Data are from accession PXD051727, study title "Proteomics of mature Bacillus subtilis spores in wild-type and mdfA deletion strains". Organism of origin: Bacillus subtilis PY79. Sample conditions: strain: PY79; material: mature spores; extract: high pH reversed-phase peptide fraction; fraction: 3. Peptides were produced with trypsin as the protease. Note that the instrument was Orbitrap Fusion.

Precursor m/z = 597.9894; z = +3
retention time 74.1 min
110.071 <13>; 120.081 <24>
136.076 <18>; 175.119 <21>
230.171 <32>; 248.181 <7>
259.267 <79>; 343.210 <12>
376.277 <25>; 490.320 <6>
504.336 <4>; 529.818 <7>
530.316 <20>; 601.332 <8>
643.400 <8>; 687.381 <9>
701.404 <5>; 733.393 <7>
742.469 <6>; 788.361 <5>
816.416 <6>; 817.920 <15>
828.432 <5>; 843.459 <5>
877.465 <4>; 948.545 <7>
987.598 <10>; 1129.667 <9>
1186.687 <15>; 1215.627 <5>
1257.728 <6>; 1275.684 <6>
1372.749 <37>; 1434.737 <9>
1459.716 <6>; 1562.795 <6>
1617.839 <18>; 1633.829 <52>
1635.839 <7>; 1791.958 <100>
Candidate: unidentified